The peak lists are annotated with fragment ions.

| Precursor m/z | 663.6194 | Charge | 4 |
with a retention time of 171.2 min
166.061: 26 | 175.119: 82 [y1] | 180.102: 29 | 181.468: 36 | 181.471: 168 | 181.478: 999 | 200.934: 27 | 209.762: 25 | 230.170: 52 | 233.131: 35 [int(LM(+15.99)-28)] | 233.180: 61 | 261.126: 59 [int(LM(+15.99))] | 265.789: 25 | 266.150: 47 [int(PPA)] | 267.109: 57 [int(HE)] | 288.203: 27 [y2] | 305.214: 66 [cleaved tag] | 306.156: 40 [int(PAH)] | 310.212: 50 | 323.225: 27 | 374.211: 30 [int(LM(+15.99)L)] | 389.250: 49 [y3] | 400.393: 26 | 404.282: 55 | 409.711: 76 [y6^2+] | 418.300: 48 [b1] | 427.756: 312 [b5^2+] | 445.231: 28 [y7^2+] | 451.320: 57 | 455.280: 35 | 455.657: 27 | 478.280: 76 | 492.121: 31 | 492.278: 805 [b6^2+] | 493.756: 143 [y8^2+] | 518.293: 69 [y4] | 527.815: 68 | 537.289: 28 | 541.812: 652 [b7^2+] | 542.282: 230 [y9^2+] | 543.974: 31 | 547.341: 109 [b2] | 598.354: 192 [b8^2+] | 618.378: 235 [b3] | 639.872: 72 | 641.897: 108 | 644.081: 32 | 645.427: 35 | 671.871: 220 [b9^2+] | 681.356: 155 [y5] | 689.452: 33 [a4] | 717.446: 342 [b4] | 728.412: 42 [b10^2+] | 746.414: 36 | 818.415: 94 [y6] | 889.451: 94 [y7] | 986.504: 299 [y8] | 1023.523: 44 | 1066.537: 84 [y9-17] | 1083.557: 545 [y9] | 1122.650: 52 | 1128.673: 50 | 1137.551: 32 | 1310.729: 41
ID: (+304.21)-LEAVHEVLM(+15.99)LLPPAHYETLR - almost certain, 99%
Modifications: a TMTpro tag on the N-terminus and oxidation on M9
Precursor error: +0.3 ppm
Explained intensity: 68%
Cleavages seen: 19 of 19
Order not shown by the fragments: none

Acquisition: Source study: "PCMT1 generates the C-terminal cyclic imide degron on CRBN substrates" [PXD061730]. The study's record names Homo sapiens and Mus musculus. Digestion: trypsin. Spectra from Orbitrap Eclipse, fragmentation method HCD.